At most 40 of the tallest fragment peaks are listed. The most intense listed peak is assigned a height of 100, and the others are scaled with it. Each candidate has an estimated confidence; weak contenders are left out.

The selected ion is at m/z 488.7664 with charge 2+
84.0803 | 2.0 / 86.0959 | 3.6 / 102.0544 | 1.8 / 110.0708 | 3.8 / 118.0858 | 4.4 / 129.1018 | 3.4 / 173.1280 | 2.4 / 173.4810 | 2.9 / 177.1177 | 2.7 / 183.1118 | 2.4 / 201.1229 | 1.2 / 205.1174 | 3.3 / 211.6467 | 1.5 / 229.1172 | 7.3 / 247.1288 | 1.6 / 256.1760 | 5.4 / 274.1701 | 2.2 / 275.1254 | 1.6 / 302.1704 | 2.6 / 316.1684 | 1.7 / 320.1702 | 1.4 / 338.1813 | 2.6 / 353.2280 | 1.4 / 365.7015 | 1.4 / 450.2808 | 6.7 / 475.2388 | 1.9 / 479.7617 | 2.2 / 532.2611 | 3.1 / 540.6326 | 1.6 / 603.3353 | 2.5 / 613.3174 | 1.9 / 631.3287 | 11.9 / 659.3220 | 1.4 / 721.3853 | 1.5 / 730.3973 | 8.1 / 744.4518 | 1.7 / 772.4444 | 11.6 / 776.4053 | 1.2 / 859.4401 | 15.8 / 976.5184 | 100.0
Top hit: SIHHGVVEV
Certainty: secure, 99%
Mods: none
Elemental formula: C43H69N13O13
Calculated mass: 975.5138 Da
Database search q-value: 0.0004
Assigned peaks: 86.0959 -> L/I immonium, 102.0544 -> E immonium, 110.0708 -> H immonium, 118.0858 -> y1, 173.1280 -> a2, 183.1118 -> b2-H2O, 201.1229 -> b2, 229.1172 -> y2-H2O, 247.1288 -> y2, 316.1684 -> b6 2+, 320.1702 -> b3-H2O, 338.1813 -> b3, 365.7015 -> b7 2+, 475.2388 -> b4, 479.7617 -> prec-H2O 2+, 532.2611 -> b5, 603.3353 -> a6, 613.3174 -> b6-H2O, 631.3287 -> b6, 730.3973 -> b7, 776.4053 -> y7, 859.4401 -> b8, 976.5184 -> prec

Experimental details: Sample species: Homo sapiens. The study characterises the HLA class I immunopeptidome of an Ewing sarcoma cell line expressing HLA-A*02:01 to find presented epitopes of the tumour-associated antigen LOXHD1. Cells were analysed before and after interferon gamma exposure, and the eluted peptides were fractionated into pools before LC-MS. The sample: run type: fraction series; strain: SK-N-MC expressing HLA-A*02:01; material: cells; health: Ewing sarcoma; treatment: untreated; extract: HLA class I peptides (bb7.2 immunoprecipitation); fraction: 4. Sample preparation did not include digestion with a protease. Measured on Orbitrap Fusion.